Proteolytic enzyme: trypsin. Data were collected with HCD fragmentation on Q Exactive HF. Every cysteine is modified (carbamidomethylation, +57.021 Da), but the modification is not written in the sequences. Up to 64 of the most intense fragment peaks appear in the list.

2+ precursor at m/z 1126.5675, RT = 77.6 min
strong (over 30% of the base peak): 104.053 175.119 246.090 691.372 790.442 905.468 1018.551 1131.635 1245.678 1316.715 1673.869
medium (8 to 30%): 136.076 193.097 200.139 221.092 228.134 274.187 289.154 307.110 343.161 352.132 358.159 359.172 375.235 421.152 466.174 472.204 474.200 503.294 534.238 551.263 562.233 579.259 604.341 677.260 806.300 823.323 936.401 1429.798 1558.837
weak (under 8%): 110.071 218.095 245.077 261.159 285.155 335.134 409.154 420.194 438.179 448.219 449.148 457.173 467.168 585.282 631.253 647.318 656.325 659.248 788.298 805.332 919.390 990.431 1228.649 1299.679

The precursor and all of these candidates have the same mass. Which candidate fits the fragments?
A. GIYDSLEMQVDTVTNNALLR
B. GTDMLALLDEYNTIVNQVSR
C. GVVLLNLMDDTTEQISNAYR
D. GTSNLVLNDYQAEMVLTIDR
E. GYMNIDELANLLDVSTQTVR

Option E.

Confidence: confident, 99%
Peak annotations: 104.053: imm. M, 136.076: imm. Y, 175.119: y1, 193.097: a2, 200.139: internal NI-CO, 218.095: internal MN-CO, 221.092: b2, 228.134: internal NI, 245.077: internal DE, 246.090: internal MN, 274.187: y2, 343.161: internal NID, 352.132: b3, 358.159: internal IDE, 359.172: internal MNI, 375.235: y3, 409.154: internal YMN, 438.179: a4, 449.148: b4-NH3, 466.174: b4, 472.204: internal NIDE, 474.200: internal MNID, 503.294: y4, 551.263: a5, 562.233: b5-NH3, 579.259: b5, 604.341: y5, 677.260: b6-NH3, 691.372: y6, 790.442: y7, 806.300: b7-NH3, 823.323: b7, 905.468: y8, 919.390: b8-NH3, 990.431: b9-NH3, 1018.551: y9, 1131.635: y10, 1228.649: y11-NH3, 1245.678: y11, 1299.679: y12-NH3, 1316.715: y12, 1429.798: y13, 1558.837: y14, 1673.869: y15